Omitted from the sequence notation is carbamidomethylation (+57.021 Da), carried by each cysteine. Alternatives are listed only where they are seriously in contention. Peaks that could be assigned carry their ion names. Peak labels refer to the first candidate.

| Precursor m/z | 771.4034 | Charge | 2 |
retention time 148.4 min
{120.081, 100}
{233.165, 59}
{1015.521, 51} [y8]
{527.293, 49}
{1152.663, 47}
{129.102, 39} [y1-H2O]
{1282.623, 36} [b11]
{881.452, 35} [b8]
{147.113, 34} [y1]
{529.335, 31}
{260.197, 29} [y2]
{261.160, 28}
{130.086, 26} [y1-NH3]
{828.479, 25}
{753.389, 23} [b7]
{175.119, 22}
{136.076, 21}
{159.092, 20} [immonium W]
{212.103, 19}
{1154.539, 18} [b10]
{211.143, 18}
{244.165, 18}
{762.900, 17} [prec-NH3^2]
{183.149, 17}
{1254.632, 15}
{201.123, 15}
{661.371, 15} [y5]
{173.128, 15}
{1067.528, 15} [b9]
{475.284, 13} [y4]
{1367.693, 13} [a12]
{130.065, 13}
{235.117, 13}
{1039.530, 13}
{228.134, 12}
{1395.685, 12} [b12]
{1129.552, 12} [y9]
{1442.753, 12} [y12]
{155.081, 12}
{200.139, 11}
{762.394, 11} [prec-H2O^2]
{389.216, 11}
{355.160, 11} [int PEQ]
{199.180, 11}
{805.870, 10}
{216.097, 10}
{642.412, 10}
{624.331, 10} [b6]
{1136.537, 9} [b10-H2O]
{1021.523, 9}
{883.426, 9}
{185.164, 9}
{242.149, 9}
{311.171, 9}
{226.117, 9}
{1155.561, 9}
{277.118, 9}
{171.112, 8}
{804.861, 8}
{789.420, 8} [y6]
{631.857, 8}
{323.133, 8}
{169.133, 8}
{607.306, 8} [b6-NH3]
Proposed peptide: [+42.0106]-GISLNPEQWSQLK (fairly confident, 90%)
Monoisotopic mass: 1540.7886 Da; Precursor mass error: +2.4 ppm; Protein: Activated RNA polymerase II transcriptional coactivator p15 (SUB1, P53999); Protein positions: 102-114; Residues the ladder does not order: I2-L4

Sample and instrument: The specimen is from Homo sapiens. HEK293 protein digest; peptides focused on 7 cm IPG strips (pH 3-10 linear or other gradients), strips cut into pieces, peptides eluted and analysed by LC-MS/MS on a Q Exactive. The sample: run type: fraction series; strain: HEK293; material: cells; dose: 250 µg peptide; fraction: 06. Protease used: trypsin. Ion dissociation was performed by HCD.